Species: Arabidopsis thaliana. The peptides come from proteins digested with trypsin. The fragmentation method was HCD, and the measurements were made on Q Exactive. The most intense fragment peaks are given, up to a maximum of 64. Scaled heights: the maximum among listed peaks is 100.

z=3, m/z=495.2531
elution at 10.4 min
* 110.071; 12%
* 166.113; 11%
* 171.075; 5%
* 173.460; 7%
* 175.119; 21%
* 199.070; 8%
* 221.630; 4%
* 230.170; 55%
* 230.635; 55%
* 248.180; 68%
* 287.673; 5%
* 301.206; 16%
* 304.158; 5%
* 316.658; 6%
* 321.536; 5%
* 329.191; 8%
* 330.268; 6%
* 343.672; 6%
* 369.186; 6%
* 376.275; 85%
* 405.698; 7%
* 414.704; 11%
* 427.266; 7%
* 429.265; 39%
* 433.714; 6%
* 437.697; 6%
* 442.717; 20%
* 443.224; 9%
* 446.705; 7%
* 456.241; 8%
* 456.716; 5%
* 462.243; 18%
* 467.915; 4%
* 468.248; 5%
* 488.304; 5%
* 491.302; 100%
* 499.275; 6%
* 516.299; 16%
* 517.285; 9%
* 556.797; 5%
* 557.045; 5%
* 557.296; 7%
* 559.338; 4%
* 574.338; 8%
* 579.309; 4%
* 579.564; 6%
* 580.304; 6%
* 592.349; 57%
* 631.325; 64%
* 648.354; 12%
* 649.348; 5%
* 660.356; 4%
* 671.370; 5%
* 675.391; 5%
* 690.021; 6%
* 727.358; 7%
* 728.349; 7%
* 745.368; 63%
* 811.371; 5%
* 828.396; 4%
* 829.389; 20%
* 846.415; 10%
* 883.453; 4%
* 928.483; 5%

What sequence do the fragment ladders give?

The precursor at m/z 495.2531, charge 3+, has a neutral mass of 1482.737 Da.

y series, read from the C-terminus, starting from water plus a proton (19.018):
y1 376.275: +357.257 = K(+229.16)
y2 491.302: +115.027 = D
y3 592.349: +101.047 = T
Subtracting the last y ion from MH+: 891.40 = an open gap

b series, N-terminal end first, starting from the mass of a proton (1.007):
b1 301.206: +300.199 = A with the terminal +229.16
b2 429.265: +128.059 = Q
b3 516.299: +87.034 = S
b4 631.325: +115.026 = D
b5 745.368: +114.043 = N

b 745.368 plus y 592.349 differs from the neutral mass plus two protons by 147.04 = M(+15.99)

Match: [TMT6plex]-AQSDNM[Oxidation]TDK[TMT6plex], calculated mass 1482.739 Da.

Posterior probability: 99%
Peak labels: 230.170: intact tag; 287.673: y3-H2O++; 301.206: b1; 376.275: y1; 429.265: b2; 488.304: a3; 491.302: y2; 499.275: b3-NH3; 516.299: b3; 574.338: y3-H2O; 592.349: y3; 631.325: b4; 675.391: y4-CH4SO; 727.358: b5-H2O; 745.368: b5